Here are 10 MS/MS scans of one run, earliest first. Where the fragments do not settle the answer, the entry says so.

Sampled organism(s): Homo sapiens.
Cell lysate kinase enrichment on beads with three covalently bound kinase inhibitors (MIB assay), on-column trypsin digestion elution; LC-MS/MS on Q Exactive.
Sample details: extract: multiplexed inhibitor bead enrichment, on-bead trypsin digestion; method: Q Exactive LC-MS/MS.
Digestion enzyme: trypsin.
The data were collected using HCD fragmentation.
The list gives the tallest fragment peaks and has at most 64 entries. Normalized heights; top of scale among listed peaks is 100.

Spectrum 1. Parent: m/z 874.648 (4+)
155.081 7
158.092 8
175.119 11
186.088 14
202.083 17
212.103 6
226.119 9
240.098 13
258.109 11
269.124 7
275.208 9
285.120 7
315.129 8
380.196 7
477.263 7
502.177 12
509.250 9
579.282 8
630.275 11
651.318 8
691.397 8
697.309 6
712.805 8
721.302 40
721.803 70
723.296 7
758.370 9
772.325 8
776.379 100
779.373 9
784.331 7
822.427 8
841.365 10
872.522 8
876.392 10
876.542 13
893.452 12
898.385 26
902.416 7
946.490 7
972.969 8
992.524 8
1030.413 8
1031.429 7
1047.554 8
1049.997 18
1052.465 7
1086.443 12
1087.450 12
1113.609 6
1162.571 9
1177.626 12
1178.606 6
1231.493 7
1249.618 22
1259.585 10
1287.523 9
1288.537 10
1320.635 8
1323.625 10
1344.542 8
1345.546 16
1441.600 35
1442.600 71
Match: NAEQNGPVDGQGDNPGPQAAEQGTDTAVPSDSDKK via the M+1 peak (80%); alternatively NAEQN(deam)GPVDGQGDNPGPQAAEQGTDTAVPSDSDKK (5%)
Precursor neutral mass: 3494.563 Da (M+1 peak)
What each peak is, assuming the first: {"y2": 275.208, "y4": 477.263, "y7": 776.379, "y9": 946.490, "y11": 1162.571, "y13": 1320.635, "y19(2+)": 972.969, "y21(2+)": 1049.997, "b2": 186.088, "b3": 315.129, "y7-H2O": 758.370, "a2": 158.092, "int. NGP": 269.124, "int. PGPQ": 380.196, "int. PSDSD": 502.177, "int. PSDSDK": 630.275}

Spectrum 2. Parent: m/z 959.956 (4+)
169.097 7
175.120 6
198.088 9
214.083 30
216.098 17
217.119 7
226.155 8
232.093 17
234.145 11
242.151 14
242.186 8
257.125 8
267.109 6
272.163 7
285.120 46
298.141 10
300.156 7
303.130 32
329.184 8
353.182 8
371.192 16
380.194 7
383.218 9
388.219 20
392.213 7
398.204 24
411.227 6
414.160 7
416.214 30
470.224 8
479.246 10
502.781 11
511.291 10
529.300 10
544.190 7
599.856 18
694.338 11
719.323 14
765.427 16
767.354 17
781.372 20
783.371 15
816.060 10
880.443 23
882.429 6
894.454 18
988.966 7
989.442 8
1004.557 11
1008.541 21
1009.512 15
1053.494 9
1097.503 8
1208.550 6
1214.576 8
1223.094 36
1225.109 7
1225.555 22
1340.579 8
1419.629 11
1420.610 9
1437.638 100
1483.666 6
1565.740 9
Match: SGSALLQSQSSTEDPKDEPAELKPDSEDLSSQSSASK via the M+1 peak (90%)
Calculated mass: 3834.7767 Da
Share of listed intensity explained: 70%
Precursor neutral mass: 3835.795 Da (M+1 peak)
What each peak is: {"y2": 234.145, "y4": 392.213, "y5": 479.246, "y7": 694.338, "y8": 781.372, "y9": 894.454, "y12": 1225.555, "y13": 1340.579, "y14": 1437.638, "y14(2+)": 719.323, "y15": 1565.740, "y15(2+)": 783.371, "y23(2+)": 1223.094, "b3": 232.093, "b4": 303.130, "b5": 416.214, "b6": 529.300, "y2-NH3": 217.119, "y14-H2O": 1419.629, "y14-NH3": 1420.610, "y23-NH3(2+)": 1214.576, "b3-H2O": 214.083, "b4-H2O": 285.120, "b5-H2O": 398.204, "b6-H2O": 511.291, "a5": 388.219, "int. PA": 169.097, "int. QS-H2O": 198.088, "int. QS": 216.098, "int. PK": 226.155, "int. LQ": 242.151, "int. LK": 242.186, "int. SAL": 272.163, "int. EPA": 298.141, "int. LQS": 329.184, "int. PAEL": 411.227, "int. EDPK": 470.224, "int. PDSED": 544.190}

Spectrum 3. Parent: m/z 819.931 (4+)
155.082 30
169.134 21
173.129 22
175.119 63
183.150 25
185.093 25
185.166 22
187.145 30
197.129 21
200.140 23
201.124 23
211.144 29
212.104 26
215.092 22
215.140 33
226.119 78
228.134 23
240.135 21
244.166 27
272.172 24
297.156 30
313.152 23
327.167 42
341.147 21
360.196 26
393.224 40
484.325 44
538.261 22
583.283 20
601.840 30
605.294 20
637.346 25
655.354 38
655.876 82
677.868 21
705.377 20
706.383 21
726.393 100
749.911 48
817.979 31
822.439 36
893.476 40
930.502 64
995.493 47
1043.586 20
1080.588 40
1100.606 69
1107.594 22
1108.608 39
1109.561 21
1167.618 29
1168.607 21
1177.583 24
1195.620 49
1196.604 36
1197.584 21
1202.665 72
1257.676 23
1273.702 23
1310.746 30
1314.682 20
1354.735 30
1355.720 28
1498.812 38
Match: RVASGPSPGEGISPQSAQAPQAPGDNHVVPVLR via the M+1 peak (90%)
Calculated mass: 3274.6807 Da
Share of listed intensity explained: 31%
Precursor neutral mass: 3275.695 Da (M+1 peak)
What each peak is: {"y1": 175.119, "y4": 484.325, "y11": 1202.665, "y11(2+)": 601.840, "y12": 1273.702, "y14": 1498.812, "y14(2+)": 749.911, "b7": 655.354, "b11": 995.493, "b13": 1195.620, "a13": 1167.618, "int. APG": 226.119, "int. QAP": 297.156, "int. SPQ": 313.152, "int. PGEG": 341.147, "int. PQSAQA": 583.283}

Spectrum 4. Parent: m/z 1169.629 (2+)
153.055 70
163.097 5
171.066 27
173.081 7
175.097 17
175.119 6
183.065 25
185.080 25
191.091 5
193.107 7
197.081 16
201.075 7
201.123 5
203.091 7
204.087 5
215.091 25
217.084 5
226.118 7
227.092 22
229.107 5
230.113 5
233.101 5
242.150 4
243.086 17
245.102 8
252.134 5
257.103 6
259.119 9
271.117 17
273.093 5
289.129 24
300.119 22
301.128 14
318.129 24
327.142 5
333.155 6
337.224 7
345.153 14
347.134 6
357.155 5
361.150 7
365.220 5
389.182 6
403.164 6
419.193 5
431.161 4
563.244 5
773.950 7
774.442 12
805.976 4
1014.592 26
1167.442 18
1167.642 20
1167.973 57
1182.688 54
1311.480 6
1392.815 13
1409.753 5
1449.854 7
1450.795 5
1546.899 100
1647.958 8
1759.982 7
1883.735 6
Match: TDTMIQTPGPLPAPQLTSTVLR via the M+1 peak (85%)
Calculated mass: 2336.2410 Da
Share of listed intensity explained: 32%
Precursor neutral mass: 2337.243 Da (M+1 peak)
What each peak is: {"y1": 175.119, "y9": 1014.592, "y11": 1182.688, "y13": 1392.815, "y14": 1449.854, "y15": 1546.899, "y15(2+)": 773.950, "y16": 1647.958, "b2": 217.084, "b3": 318.129, "b3-H2O": 300.119, "b4-H2O": 431.161, "int. PGP": 252.134, "int. PGPL": 365.220}

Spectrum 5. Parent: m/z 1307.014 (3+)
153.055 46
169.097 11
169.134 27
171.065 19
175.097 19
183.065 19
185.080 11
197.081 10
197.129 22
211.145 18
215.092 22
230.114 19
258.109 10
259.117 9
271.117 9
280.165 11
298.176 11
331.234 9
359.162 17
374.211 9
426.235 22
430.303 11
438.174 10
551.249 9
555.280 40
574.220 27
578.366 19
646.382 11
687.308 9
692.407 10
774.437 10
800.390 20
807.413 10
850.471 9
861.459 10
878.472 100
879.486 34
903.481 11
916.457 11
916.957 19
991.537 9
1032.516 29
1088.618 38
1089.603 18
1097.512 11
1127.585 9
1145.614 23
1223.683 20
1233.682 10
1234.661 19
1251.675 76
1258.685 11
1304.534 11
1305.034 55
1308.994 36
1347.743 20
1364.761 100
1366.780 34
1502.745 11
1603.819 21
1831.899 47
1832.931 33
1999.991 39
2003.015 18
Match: LTLLHNGEPLYIPVTQEPAPMTEDLLEEQSEVLAK via the M+1 peak (90%)
Calculated mass: 3917.0020 Da
Share of listed intensity explained: 64%
Precursor neutral mass: 3918.020 Da (M+1 peak)
What each peak is: {"y3": 331.234, "y4": 430.303, "y6": 646.382, "y7": 774.437, "y8": 903.481, "y9": 1032.516, "y10": 1145.614, "y11": 1258.685, "y13": 1502.745, "y14": 1603.819, "y16": 1831.899, "y16(2+)": 916.457, "y18": 1999.991, "b5": 578.366, "b6": 692.407, "b8": 878.472, "b10": 1088.618, "b11": 1251.675, "b12": 1364.761, "y10-H2O": 1127.585, "b2-H2O": 197.129, "b8-NH3": 861.459, "b11-H2O": 1233.682, "b11-NH3": 1234.661, "b12-NH3": 1347.743, "a11": 1223.683, "int. PA": 169.097, "int. PL": 211.145, "int. TQ": 230.114, "int. QE": 258.109, "int. PVT-H2O": 280.165, "int. PVT": 298.176, "int. PLY": 374.211, "int. PVTQ": 426.235, "int. HNGE": 438.174, "int. PVTQE": 555.280, "int. PMTED": 574.220, "int. PMTEDL": 687.308, "y16(2+)+i": 916.957}

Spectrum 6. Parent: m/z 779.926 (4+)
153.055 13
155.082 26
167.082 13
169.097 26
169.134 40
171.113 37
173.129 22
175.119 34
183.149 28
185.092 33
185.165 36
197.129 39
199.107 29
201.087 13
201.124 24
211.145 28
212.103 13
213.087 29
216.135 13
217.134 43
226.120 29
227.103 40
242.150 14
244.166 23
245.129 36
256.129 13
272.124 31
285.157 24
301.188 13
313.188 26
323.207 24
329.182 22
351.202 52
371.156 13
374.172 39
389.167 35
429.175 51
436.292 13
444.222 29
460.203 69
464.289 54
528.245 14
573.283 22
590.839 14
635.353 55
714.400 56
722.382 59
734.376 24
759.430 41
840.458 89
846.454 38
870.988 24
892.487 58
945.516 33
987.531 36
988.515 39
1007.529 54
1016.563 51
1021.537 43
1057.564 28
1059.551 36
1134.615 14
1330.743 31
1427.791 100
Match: (carb)-ATPGPVIPEVPFEPSKPPVIEGLSPTVYR (90%)
Calculated mass: 3115.6594 Da
Share of listed intensity explained: 32%
Precursor neutral mass: 3115.675 Da
What each peak is: {"y1": 175.119, "y5": 635.353, "y6": 722.382, "y8": 892.487, "y9": 1021.537, "y10": 1134.615, "y12": 1330.743, "y13": 1427.791, "y13(2+)": 714.400, "a3": 285.157, "int. TPG": 256.129, "int. PSK": 313.188, "int. KPP": 323.207, "int. PGPV": 351.202, "int. PFE": 374.172, "int. PGPVI": 464.289}

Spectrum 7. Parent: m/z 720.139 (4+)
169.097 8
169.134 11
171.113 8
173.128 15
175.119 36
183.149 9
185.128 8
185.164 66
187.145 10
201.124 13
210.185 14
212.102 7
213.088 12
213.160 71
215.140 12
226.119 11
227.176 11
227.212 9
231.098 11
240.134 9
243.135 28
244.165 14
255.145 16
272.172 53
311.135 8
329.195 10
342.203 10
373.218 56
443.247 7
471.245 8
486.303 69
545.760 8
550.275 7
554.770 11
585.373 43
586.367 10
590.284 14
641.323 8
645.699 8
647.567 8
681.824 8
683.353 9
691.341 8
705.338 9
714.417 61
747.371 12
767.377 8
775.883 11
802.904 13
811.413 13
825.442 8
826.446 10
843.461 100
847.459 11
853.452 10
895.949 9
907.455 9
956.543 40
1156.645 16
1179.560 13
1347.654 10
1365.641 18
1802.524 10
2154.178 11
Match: VLETPQEIHTVSSEAVSLLEEVITPR via the M+1 peak (90%)
Calculated mass: 2875.5179 Da
Share of listed intensity explained: 73%
Precursor neutral mass: 2876.527 Da (M+1 peak)
What each peak is: {"y1": 175.119, "y2": 272.172, "y3": 373.218, "y4": 486.303, "y5": 585.373, "y6": 714.417, "y7": 843.461, "y8": 956.543, "y10": 1156.645, "b2": 213.160, "b3": 342.203, "b4": 443.247, "b14(2+)": 775.883, "b15(2+)": 811.413, "y2-NH3": 255.145, "y7-H2O": 825.442, "b14-NH3(2+)": 767.377, "b15-NH3(2+)": 802.904, "b17-NH3(2+)": 895.949, "a2": 185.164, "int. AV": 171.113, "int. TV-CO": 173.128, "int. IT-CO": 187.145, "int. TV": 201.124, "int. ET-H2O": 213.088, "int. IT": 215.140, "int. PQ": 226.119, "int. LL": 227.176, "int. ET": 231.098, "int. LE": 243.135, "int. LEEV": 471.245, "y7-H2O+i": 826.446}

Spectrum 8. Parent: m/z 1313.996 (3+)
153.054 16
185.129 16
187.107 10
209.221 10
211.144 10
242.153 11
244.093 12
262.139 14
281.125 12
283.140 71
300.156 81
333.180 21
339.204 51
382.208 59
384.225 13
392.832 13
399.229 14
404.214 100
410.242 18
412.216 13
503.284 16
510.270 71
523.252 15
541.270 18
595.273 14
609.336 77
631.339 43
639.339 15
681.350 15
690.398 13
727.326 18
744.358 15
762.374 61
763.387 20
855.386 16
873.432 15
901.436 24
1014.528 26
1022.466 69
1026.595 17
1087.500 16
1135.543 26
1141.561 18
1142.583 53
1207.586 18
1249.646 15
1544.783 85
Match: AIDVPGQVQVYELQPSNLEADQPLQAIMEMGAVAADK via the M+1 peak (85%)
Calculated mass: 3937.9442 Da
Share of listed intensity explained: 72%
Precursor neutral mass: 3938.966 Da (M+1 peak)
What each peak is: {"y2": 262.139, "y3": 333.180, "y4": 404.214, "y5": 503.284, "y7": 631.339, "y8": 762.374, "y10": 1022.466, "y11": 1135.543, "y15": 1544.783, "b2": 185.129, "b3": 300.156, "b4": 399.229, "b7": 681.350, "y8-H2O": 744.358, "y12-NH3(2+)": 595.273, "b8-NH3": 763.387, "int. PL": 211.144, "int. LQ": 242.153, "int. DQ": 244.093, "int. PGQ": 283.140, "int. LQP": 339.204, "int. VPGQ": 382.208, "int. PLQA": 410.242, "int. PGQVQ": 510.270, "int. PGQVQV": 609.336}

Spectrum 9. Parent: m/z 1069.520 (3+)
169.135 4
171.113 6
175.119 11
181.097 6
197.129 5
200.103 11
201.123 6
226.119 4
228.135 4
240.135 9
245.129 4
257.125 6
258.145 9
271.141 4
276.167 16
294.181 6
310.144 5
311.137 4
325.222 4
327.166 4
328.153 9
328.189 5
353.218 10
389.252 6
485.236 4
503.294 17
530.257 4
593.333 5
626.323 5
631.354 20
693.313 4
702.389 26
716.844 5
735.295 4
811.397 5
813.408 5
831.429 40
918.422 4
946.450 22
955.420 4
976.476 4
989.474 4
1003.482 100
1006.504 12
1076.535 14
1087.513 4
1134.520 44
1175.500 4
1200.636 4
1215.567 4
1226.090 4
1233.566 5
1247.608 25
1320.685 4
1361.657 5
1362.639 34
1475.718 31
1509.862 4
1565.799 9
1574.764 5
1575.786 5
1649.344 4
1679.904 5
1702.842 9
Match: GLSISGEGGAFEQQAAGAVLDLMGDEAQNLTR via the M+1 peak (90%)
Calculated mass: 3204.5357 Da
Share of listed intensity explained: 74%
Precursor neutral mass: 3205.538 Da (M+1 peak)
What each peak is: {"y1": 175.119, "y2": 276.167, "y3": 389.252, "y4": 503.294, "y5": 631.354, "y6": 702.389, "y7": 831.429, "y8": 946.450, "y9": 1003.482, "y10": 1134.520, "y11": 1247.608, "y12": 1362.639, "y13": 1475.718, "y16": 1702.842, "b2": 171.113, "b3": 258.145, "b11": 976.476, "b13": 1233.566, "b3-H2O": 240.135, "b4-H2O": 353.218, "b7-H2O": 626.323, "b10-H2O": 811.397, "b12-H2O": 1087.513, "b13-H2O": 1215.567, "int. QA": 200.103, "int. LS": 201.123, "int. NL": 228.135, "int. QQ": 257.125, "int. QAA": 271.141, "int. VLD": 328.189}

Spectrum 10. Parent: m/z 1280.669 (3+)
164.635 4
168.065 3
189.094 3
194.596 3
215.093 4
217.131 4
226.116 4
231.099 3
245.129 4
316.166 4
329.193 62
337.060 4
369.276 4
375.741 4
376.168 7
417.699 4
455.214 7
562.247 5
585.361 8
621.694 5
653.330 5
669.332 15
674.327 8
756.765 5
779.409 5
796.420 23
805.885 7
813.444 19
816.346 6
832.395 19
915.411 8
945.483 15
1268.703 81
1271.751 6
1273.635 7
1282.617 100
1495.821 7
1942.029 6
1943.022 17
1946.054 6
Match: QLESNKIPELDMTEVVAPFMANIPLLLYPQDGPR via the M+1 peak (60%)
Precursor neutral mass: 3838.985 Da (M+1 peak)
What each peak is: {"y3": 329.193, "y6": 669.332, "y7": 832.395, "y8": 945.483, "y11": 1268.703, "y13": 1495.821, "y17": 1942.029, "b7": 813.444, "b7-NH3": 796.420, "b14-H2O(2+)": 805.885, "int. PQ": 226.116, "int. TE": 231.099, "int. PF": 245.129, "int. APF": 316.166, "int. PFM": 376.168, "int. PELD": 455.214, "y17+i": 1943.022}